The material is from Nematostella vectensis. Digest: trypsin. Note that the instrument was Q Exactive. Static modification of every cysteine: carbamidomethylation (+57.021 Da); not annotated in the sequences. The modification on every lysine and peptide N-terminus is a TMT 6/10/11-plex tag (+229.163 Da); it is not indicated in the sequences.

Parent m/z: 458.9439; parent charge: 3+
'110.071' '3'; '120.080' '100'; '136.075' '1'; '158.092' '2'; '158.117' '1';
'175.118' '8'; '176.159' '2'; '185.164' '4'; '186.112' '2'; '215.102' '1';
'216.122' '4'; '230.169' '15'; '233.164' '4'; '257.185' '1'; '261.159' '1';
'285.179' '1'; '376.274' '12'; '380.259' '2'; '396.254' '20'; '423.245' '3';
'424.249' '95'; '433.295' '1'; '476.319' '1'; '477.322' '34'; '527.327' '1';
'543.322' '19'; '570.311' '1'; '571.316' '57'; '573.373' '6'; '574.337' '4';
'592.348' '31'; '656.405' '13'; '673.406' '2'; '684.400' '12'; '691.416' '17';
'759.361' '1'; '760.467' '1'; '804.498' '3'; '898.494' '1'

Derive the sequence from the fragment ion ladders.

The 3+ precursor at m/z 458.9439 corresponds to a neutral mass of 1373.810 Da.

The y ions, taken from the C-terminus, build up from water plus a proton (19.018):
y1 376.274: +357.256 = K(+229.16)
y2 477.322: +101.048 = T
y3 592.348: +115.026 = D
y4 691.416: +99.068 = V
y5 804.498: +113.082 = L/I
The gap from the last y ion to the whole peptide (MH+) is 570.32, which corresponds to unidentified residues

b ions: N-terminus first, starting mass one proton (1.007):
b2 424.249: +423.242 = a gap that may be G + H, after taking off the terminal +229.16 (this step gives no order)
b3 571.316: +147.067 = F
b4 684.400: +113.084 = L/I
b6 898.494: +214.094 = a gap that may be D + V (this step gives no order)
From the last b ion up to MH+ less water: 458.31 = a gap that may be K(+229.16) + T (this step gives no order)

That gives [423.242 Da]FLVDTK; these steps do not settle the rest. L stands for leucine or isoleucine, which have the same mass.

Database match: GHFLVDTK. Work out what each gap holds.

[TMT6plex]-GH weighs 423.243, for the gap of 423.242.
The whole peptide comes to 1373.807 Da, against 1373.810 measured.

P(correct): 99%
Marked peaks: {"y1": 376.274, "y2": 477.322, "y3": 592.348, "y4": 691.416, "y5": 804.498, "b2": 424.249, "b3": 571.316, "b4": 684.400, "b6": 898.494, "y3-H2O": 574.337, "y4-H2O": 673.406, "a2": 396.254, "a3": 543.322, "a4": 656.405, "int(VD)": 215.102, "int(FL-CO)": 233.164, "int(FL)": 261.159, "imm(H)": 110.071, "imm(F)": 120.080, "cleaved tag": 230.169}